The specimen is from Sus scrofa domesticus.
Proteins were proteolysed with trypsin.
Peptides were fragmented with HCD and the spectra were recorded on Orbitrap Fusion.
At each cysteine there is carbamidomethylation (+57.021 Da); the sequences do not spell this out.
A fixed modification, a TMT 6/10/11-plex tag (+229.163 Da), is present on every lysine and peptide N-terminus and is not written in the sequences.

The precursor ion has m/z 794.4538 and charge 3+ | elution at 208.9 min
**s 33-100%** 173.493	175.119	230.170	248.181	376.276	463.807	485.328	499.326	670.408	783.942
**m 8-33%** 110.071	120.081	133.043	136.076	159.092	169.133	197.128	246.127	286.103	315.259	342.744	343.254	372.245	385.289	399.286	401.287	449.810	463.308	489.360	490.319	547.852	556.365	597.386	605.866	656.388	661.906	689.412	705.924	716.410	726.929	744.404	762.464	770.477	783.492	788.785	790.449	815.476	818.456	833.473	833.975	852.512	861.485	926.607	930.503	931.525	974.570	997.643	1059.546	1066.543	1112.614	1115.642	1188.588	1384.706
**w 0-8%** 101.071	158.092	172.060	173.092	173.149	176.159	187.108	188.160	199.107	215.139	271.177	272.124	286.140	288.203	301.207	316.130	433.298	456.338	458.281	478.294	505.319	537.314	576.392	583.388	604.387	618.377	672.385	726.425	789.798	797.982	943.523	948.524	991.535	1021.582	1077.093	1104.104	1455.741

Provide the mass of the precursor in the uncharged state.
In daltons, 2380.340, from (m/z − 1.00728) × 3.

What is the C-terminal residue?
The residue is arginine (R).

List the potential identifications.
PKLEAPVEEDVWEILR (confident)

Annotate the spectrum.
175.119 y1, 288.203 y2, 401.287 y3, 716.410 y5, 815.476 y6, 930.503 y7, 1059.546 y8, 1188.588 y9, 1384.706 y11, 1455.741 y12, 342.744 b2²⁺, 399.286 b3²⁺, 926.607 b4, 463.807 b4²⁺, 997.643 b5, 499.326 b5²⁺, 547.852 b6²⁺, 597.386 b7²⁺, 661.906 b8²⁺, 726.425 b9²⁺, 783.942 b10²⁺, 833.473 b11²⁺, 158.092 y1-NH3, 271.177 y2-NH3, 490.319 b5-H2O²⁺, 788.785 precursor-NH3³⁺, 159.092 immonium W, 230.170 intact tag, 726.929 b9²⁺ iso1, 833.975 b11²⁺ iso1

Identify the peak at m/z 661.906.
You are looking at b8²⁺ at m/z 661.906, which corresponds to the first 8 residues (PKLEAPVE), charge 2+.

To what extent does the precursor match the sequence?
By calculation the m/z is 794.4542, which means an error of -0.5 ppm.

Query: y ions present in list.
y1, y2, y3, y5, y6, y7, y8, y9, y11 and y12.

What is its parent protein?
Myosin-binding protein C, cardiac-type (A0A8D1JYK6), residues 379 to 394; it is shared, with other genes numbering 26.